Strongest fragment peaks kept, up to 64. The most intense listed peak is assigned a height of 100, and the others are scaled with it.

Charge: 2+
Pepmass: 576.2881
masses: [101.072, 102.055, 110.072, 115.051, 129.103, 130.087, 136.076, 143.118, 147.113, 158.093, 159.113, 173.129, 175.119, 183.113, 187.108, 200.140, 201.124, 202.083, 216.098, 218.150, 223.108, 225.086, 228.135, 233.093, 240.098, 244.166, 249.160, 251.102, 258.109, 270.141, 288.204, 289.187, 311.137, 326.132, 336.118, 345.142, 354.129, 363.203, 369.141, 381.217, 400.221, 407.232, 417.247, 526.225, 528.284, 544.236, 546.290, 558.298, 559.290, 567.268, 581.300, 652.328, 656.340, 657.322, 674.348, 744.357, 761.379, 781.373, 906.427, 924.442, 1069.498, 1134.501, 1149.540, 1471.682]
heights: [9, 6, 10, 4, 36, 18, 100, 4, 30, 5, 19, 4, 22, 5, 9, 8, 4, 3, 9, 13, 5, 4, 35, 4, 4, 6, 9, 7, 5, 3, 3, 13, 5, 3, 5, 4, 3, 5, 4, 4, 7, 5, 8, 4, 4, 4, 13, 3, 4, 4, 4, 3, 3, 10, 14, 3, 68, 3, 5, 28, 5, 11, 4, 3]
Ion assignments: 101.072 = immonium Q | 102.055 = immonium E | 115.051 = b2 | 129.103 = y1-18 | 130.087 = y1-17 | 136.076 = immonium Y | 147.113 = y1 | 200.140 = a3 | 201.124 = y2-17 | 216.098 = internal SQ | 218.150 = y2 | 223.108 = internal YS-28 | 228.135 = b3 | 233.093 = internal YS-18 | 240.098 = internal QE-18 | 251.102 = internal YS | 258.109 = internal QE | 289.187 = y3 | 345.142 = internal SQE | 400.221 = y4-17 | 417.247 = y4 | 546.290 = y5 | 656.340 = y6-18 | 657.322 = y6-17 | 674.348 = y6 | 744.357 = y7-17 | 761.379 = y7 | 906.427 = y8-18 | 924.442 = y8
Leading candidate: GGLYSQEQAAK
Probability: 99%
Could also be: none
Chemical formula: C49H78N14O18; Calculated mass: 1150.5619 Da; Precursor error: -0.2 ppm; Intensity explained: 70%; Cleavages seen: 9 of 10; From protein: Guanine nucleotide-binding protein-like 3-like protein (GNL3L, Q9NVN8); Position in protein: 376-386; Residues the ladder does not order: none

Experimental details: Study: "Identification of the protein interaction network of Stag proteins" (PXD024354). This sample is of Homo sapiens origin. The sample: strain: HCT116 RAD21-mAID-mClover OsTIR1; material: chromatin-bound protein immunoprecipitate. Cleavage enzyme: trypsin. The instrument was Q Exactive. Fragment m/z values are singly charged equivalents where a charge could be assigned, and as recorded otherwise.